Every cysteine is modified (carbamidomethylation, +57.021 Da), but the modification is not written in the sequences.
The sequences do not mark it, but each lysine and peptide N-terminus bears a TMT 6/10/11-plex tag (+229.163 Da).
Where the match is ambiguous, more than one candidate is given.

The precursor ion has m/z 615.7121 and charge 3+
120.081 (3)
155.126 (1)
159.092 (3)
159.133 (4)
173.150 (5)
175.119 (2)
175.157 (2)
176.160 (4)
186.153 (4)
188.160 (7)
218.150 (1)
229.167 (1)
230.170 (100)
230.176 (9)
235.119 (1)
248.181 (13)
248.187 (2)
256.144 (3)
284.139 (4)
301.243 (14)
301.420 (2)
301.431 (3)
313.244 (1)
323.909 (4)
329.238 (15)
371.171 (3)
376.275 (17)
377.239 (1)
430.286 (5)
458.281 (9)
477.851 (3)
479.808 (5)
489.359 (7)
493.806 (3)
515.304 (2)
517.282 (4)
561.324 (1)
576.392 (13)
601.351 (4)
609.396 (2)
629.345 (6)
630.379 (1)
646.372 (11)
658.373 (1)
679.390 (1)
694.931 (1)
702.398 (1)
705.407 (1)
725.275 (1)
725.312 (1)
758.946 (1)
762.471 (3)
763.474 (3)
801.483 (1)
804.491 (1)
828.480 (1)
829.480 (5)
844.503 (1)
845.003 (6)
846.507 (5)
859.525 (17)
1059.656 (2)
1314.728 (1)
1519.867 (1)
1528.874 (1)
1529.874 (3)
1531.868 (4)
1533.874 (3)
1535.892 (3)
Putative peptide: VEGNKPWSLK - 0.99
Calculated mass: 1844.1129 Da | Mass error: +0.9 ppm | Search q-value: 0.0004 | Taxon: Mus musculus | Measured neutral mass: 1844.114 Da
Annotated peaks: 230.170 (cleaved tag), 376.275 (y1), 859.525 (y5), 329.238 (b1), 301.243 (a1), 576.392 (y3), 458.281 (b2), 489.359 (y2), 629.345 (b4), 430.286 (a2), 601.351 (a4), 159.092 (immonium W), 762.471 (y4), 493.806 (b5++), 371.171 (int(PWS)), 515.304 (b3), 658.373 (int(EGNK)), 758.946 (y9++)

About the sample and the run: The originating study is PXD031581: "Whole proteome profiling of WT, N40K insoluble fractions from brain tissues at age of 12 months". Source organism: Mus musculus. Sample details: run type: fraction series; material: hippocampus; time: 12 months of age; extract: RIPA-insoluble fraction (8 M urea, 2% SDS); tmt mix: wild type and N40K transgenic; fraction: 29. The protein sample was treated with trypsin for digestion. Peptides were fragmented with HCD and the spectra were recorded on Q Exactive HF.